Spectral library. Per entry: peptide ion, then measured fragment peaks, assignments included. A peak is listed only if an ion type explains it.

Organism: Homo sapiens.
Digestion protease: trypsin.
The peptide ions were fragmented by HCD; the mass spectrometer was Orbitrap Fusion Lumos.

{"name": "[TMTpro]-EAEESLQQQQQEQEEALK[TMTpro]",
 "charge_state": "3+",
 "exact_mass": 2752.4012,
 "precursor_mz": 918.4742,
 "productMz": [240.097, 257.124, 258.108, 385.182, 434.257, 451.320, 505.294, 564.404, 634.337, 635.441, 763.379, 764.483, 832.400, 850.411, 893.526, 935.500, 945.484, 963.495, 1004.558, 1021.584, 1063.558, 1091.553, 1150.626, 1219.612, 1278.685, 1347.669, 1475.728],
 "ab": [348, 196, 137, 117, 192, 999, 112, 617, 212, 493, 402, 426, 237, 534, 301, 110, 243, 624, 109, 208, 93, 749, 226, 366, 113, 257, 111],
 "assignment": ["QE-H2O internal", "QQ internal", "QE internal", "QQQ internal", "b1", "y1", "b2", "y2", "b3", "y3", "b4", "y4", "b5-H2O", "b5", "y5", "a6", "b6-H2O", "b6", "y6-NH3", "y6", "a7", "b7", "y7", "b8", "y8", "b9", "b10"]}
How sure: high

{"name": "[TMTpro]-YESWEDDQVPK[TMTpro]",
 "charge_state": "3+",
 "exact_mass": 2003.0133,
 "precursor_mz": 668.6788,
 "productMz": [136.076, 159.092, 231.061, 244.093, 274.690, 305.214, 359.119, 451.320, 468.278, 548.373, 597.320, 647.441, 666.342, 684.352, 842.436, 852.421, 870.429, 999.473, 1114.500, 1229.528, 1357.585],
 "ab": [57, 199, 52, 36, 255, 46, 39, 215, 77, 999, 169, 34, 81, 299, 66, 65, 212, 182, 85, 134, 83],
 "assignment": ["Y immonium", "W immonium", "DD internal", "DQ internal", "y2^2+", "intact tag", "DDQ internal", "y1", "b1", "y2", "b2", "y3", "b3-H2O", "b3", "a4", "b4-H2O", "b4", "b5", "b6", "b7", "b8"]}
How sure: high

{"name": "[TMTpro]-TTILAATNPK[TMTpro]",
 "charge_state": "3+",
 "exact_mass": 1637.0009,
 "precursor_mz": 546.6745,
 "productMz": [274.689, 305.214, 406.262, 451.320, 489.299, 507.309, 548.372, 592.399, 602.383, 620.393, 662.415, 733.476, 763.465, 804.514, 816.493, 834.506, 875.551, 958.588],
 "ab": [342, 84, 37, 327, 80, 242, 999, 70, 78, 948, 94, 554, 43, 300, 29, 38, 116, 53],
 "assignment": ["y2^2+", "intact tag", "b1", "y1", "b2-H2O", "b2", "y2", "a3", "b3-H2O", "b3", "y3", "b4", "y4", "b5", "y5-H2O", "y5", "b6", "b7-H2O"]}
How sure: high

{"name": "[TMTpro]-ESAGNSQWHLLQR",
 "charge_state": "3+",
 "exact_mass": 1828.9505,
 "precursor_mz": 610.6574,
 "productMz": [110.071, 159.092, 175.119, 251.150, 303.177, 324.146, 333.706, 416.261, 418.232, 426.746, 434.257, 503.279, 521.289, 529.346, 592.327, 604.983, 649.348, 651.313, 666.404, 763.391, 832.412, 850.423, 852.483, 950.487, 960.469, 963.515, 978.481, 980.541, 1067.573, 1136.564, 1164.561, 1238.637, 1396.705],
 "ab": [295, 460, 298, 90, 211, 99, 350, 513, 113, 118, 170, 112, 196, 738, 336, 175, 386, 110, 999, 382, 84, 263, 781, 81, 97, 94, 442, 164, 163, 73, 155, 116, 130],
 "assignment": ["H immonium", "W immonium", "y1", "HL internal", "y2", "WH internal", "y5^2+", "y3", "y6-NH3^2+", "y6^2+", "b1", "b2-H2O", "b2", "y4", "b3", "parent-NH3^3+", "b4", "b9^2+", "y5", "b5", "b6-H2O", "b6", "y6", "a7", "b7-H2O", "y7-NH3", "b7", "y7", "y8", "a8", "b8", "y10", "y12"]}
How sure: high